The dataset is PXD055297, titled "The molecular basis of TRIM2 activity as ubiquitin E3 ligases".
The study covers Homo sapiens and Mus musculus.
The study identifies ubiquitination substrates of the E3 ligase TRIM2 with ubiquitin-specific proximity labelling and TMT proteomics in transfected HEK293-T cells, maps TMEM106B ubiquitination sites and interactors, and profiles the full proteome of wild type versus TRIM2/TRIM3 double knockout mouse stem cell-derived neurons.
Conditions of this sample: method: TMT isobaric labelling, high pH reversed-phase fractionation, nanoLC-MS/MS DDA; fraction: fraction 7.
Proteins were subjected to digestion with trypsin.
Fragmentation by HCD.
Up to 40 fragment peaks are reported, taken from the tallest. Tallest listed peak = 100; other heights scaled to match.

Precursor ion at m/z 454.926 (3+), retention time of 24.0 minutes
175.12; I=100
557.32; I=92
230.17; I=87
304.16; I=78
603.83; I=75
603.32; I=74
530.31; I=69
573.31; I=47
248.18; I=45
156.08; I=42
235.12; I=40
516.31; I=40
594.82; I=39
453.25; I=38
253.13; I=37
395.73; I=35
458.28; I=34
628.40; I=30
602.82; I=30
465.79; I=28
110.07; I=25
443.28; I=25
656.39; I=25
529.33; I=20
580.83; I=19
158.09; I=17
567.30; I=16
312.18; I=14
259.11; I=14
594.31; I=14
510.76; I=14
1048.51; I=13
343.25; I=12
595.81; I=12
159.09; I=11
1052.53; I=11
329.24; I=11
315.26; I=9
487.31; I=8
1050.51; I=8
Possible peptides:
1. [TMT6plex]-IDDK[TMT6plex]EER (prob. 0.90)
2. [TMT6plex]-LDDK[TMT6plex]EER (prob. 0.10)
The I/L forms fit the peaks equally well.
Molecular formula: C52[13C]8H101N13[15N]2O20
Bond coverage: 6 of 6
Peak annotations, assuming the first: 175.12 (y1), 304.16 (y2), 395.73 (y4 2+), 453.25 (y5 2+), 510.76 (y6 2+), 343.25 (b1), 458.28 (b2), 573.31 (b3), 465.79 (b4 2+), 530.31 (b5 2+), 158.09 (y1-NH3), 315.26 (a1), 230.17 (tag ion)